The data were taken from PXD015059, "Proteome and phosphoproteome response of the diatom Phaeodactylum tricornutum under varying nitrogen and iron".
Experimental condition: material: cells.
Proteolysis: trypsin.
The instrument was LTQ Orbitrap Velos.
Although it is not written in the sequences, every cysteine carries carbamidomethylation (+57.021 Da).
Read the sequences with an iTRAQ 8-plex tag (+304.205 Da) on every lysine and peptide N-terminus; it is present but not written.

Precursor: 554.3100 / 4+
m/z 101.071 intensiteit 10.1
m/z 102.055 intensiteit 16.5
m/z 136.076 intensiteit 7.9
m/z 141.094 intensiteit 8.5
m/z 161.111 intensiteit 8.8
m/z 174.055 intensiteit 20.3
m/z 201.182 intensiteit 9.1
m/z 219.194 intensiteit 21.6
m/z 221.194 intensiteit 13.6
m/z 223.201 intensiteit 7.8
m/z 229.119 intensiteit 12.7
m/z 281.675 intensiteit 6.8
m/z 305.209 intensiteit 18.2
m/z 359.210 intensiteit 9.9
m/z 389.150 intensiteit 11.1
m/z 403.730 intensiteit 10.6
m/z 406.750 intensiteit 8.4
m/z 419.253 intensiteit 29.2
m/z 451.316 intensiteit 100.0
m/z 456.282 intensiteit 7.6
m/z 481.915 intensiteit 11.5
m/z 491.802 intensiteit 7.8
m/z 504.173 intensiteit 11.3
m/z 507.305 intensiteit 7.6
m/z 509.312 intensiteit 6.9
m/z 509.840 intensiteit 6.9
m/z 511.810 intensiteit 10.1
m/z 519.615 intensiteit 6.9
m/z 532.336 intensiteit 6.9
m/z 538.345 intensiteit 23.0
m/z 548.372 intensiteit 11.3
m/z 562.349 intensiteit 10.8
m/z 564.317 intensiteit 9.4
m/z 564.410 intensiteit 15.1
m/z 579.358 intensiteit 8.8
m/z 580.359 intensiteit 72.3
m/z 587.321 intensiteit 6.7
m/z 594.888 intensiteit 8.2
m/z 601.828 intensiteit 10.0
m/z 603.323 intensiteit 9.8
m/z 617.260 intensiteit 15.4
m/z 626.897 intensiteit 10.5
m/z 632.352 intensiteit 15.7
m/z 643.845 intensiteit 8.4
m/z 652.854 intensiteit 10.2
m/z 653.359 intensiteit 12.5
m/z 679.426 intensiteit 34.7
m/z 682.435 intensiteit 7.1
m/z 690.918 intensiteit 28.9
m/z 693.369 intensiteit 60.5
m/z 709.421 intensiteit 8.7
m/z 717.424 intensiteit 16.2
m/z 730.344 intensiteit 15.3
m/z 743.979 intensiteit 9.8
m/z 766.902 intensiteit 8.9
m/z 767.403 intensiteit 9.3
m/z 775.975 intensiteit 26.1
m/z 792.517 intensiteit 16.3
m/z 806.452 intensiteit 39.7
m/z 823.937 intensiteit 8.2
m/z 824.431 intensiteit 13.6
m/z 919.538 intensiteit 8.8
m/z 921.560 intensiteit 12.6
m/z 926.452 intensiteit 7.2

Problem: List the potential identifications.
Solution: {"TTGEILDCVELVEK": "almost certain"}

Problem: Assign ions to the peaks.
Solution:
E immonium	102.06
y2-H2O²⁺	281.68
intact tag	305.21
internal LDC	389.15
y1	451.32
internal DCVE	504.17
b2	507.31
y2-H2O	562.35
y2	580.36
y3	679.43
b4	693.37
y4	792.52
b5	806.45
b6	919.54
y5	921.56